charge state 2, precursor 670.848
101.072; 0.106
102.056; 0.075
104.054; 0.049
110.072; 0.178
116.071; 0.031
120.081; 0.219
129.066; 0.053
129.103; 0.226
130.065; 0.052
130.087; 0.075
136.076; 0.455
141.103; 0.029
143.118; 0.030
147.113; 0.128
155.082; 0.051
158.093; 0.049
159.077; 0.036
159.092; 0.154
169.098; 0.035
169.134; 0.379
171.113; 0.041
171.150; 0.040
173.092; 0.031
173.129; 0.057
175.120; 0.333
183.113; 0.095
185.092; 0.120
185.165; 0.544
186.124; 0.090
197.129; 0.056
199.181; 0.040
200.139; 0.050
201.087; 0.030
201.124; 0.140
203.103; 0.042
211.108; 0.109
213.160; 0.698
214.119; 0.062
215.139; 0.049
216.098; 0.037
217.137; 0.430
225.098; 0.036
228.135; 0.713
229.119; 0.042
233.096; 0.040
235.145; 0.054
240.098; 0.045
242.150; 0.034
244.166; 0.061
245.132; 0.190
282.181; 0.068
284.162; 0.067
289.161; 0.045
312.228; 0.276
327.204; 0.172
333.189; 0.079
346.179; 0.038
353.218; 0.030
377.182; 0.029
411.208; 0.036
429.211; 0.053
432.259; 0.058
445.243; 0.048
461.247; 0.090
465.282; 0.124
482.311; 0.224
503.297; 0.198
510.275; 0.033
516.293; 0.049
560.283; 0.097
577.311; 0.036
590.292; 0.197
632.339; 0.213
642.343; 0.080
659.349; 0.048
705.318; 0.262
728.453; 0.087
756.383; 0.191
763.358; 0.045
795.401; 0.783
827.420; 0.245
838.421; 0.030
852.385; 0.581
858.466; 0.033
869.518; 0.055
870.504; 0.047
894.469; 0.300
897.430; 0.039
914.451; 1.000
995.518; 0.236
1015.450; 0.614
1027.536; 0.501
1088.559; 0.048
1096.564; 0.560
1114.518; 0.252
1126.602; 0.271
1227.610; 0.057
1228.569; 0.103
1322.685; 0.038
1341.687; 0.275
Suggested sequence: IMTTVYEAVASR 99%
Chemical formula: C58H97N15O19S
Calculated mass: 1339.6806 Da
Bonds covered: 10 of 11
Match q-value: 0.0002
Measured neutral mass: 1339.681 Da
Ions assigned: 795.401 -> y7, 1096.564 -> y10, 136.076 -> Y immonium, 217.137 -> a2, 175.120 -> y1, 894.469 -> y8, 995.518 -> y9, 632.339 -> y6, 503.297 -> y5, 245.132 -> b2, 333.189 -> y3, 102.056 -> E immonium, 432.259 -> y4, 1227.610 -> y11, 158.093 -> y1-NH3, 104.054 -> M immonium, 346.179 -> b3, 242.150 -> internal AVA

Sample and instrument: The biological source of the sample is Trypanosoma brucei. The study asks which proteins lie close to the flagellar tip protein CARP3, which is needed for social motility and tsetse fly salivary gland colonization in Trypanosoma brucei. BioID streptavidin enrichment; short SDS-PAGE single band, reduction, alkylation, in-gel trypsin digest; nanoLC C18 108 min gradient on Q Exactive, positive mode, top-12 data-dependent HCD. The digest was prepared with trypsin. Note that the instrument was Q Exactive. Peaks come from MaxQuant's processed lists, in which most multiply charged fragments are given as 1+.